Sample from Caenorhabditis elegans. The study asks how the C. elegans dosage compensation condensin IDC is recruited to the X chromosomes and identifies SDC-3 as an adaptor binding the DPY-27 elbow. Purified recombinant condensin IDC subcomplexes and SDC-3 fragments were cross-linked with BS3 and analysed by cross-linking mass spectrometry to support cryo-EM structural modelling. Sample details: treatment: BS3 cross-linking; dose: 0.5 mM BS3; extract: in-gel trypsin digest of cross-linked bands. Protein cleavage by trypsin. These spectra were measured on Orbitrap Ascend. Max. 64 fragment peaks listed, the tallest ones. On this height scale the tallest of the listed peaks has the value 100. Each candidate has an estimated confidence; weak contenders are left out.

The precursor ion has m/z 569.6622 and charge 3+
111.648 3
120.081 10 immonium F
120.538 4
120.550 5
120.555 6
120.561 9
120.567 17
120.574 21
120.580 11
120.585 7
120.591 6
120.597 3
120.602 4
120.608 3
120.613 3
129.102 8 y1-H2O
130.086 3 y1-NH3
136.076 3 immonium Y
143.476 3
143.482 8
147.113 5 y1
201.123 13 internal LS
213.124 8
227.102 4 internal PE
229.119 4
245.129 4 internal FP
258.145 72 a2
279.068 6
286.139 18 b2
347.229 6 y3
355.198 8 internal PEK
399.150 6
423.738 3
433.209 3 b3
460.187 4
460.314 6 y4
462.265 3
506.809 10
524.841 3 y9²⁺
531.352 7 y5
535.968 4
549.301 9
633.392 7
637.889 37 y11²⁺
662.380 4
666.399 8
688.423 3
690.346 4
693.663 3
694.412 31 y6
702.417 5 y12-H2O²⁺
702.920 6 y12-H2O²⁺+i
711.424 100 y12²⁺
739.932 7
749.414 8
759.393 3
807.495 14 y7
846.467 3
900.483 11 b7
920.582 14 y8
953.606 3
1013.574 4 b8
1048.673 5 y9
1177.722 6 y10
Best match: [Carbamidomethyl]-DIFPEKLIYALSIK
Match probability: 45%
Competing matches: D[Carbamidomethyl]IFPEKLIYALSIK (25%)
Localization is not certain.
Measured neutral mass: 1705.965 Da